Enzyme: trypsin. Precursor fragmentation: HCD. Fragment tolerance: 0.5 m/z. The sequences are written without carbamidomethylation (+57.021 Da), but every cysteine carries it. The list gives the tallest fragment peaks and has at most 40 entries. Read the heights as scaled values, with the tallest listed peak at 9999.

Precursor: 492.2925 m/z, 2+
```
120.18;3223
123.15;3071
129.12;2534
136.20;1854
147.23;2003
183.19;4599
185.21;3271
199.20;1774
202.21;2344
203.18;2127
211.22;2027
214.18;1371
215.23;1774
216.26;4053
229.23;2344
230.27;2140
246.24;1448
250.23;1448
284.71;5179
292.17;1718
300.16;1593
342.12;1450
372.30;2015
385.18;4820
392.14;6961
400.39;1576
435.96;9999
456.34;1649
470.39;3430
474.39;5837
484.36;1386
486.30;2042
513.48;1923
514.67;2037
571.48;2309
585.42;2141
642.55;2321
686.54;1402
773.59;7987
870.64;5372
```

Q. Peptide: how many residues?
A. The peptide is 9 residues long.

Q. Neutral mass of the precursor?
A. By the relation M = (m/z − 1.00728) × 2, M is 982.570 Da.

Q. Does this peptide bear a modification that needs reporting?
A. No reportable modification.

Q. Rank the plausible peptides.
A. LPSDTPLLK (99%)

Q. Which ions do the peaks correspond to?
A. {"129.12": "y1-H2O", "147.23": "y1", "183.19": "a2", "211.22": "b2", "435.96": "y8++", "470.39": "y4", "571.48": "y5", "686.54": "y6", "773.59": "y7", "870.64": "y8"}